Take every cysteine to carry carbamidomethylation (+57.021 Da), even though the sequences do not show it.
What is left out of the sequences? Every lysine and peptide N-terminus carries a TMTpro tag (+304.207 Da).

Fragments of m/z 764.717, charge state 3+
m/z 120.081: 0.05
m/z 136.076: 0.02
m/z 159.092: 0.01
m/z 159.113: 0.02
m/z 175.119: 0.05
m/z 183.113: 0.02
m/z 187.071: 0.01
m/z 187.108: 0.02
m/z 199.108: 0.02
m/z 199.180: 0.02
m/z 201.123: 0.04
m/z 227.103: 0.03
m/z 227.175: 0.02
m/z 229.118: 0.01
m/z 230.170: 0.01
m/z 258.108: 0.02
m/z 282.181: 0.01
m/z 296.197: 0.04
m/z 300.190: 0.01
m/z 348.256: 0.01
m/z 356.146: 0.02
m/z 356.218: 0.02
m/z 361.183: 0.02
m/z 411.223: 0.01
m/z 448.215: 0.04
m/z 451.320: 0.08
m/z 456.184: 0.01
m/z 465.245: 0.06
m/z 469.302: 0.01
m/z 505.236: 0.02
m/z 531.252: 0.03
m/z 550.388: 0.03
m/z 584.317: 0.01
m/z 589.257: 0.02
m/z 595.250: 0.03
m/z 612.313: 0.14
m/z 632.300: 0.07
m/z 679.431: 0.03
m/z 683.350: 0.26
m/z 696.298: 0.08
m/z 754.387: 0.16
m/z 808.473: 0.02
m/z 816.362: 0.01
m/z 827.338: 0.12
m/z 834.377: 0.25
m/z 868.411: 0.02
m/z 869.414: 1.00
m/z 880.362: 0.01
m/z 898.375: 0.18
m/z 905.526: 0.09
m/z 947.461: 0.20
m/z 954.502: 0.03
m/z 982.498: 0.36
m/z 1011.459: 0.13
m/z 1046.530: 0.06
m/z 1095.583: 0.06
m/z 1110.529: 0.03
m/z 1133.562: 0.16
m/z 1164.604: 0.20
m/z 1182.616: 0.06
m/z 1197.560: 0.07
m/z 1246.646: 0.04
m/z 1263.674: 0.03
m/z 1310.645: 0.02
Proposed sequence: CFAADIISVLAMTM[+15.9949]SGER
Certainty: 99%
Calculated monoisotopic mass: 2291.1285 Da; Intensity explained: 89%; Cleavages seen: 16 of 17; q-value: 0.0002; Protein: 26S proteasome non-ATPase regulatory subunit 2 (Psmd2, Q4FZT9); Location: 120-137; Neutral mass: 2291.129 Da; Residues whose order the peaks leave open: G16-E17
Matched peaks:
- 869.414: b5
- 982.498: b6
- 683.350: b3
- 834.377: y8-CH4SO
- 947.461: y9-CH4SO
- 1164.604: b8-H2O
- 898.375: y8
- 754.387: b4
- 1133.562: y11-CH4SO
- 612.313: b2
- 1011.459: y9
- 827.338: y7
- 696.298: y6
- 1197.560: y11
- 632.300: y6-CH4SO
- 1095.583: b7
- 465.245: b1
- 1046.530: y10-CH4SO
- 1182.616: b8
- 120.081: imm(F)
- 175.119: y1
- 201.123: internal IS
- 1246.646: y12-CH4SO
- 448.215: y4
- 1110.529: y10
- 595.250: y5
- 954.502: a6
- 1263.674: b9-H2O
- 531.252: y5-CH4SO
- 258.108: internal AAD
- 199.180: internal II-CO
- 361.183: y3
- 1310.645: y12
- 159.113: internal SV-CO
- 227.175: internal II
- 183.113: internal IS-H2O
- 187.108: internal SV
- 187.071: internal AD
- 300.190: internal ISV
- 880.362: y8-H2O
- 229.118: internal DI
- 282.181: internal ISV-H2O
- 584.317: a2

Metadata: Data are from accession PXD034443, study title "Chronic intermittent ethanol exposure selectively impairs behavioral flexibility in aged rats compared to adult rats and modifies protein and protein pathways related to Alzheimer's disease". Source organism: Rattus norvegicus. Sample details: material: hippocampus; time: young adult (8 weeks old at start); tmt mix: ethanol gavage and water gavage rats; fraction: 17. Proteins were proteolysed with trypsin. Analysis was carried out on Q Exactive HF.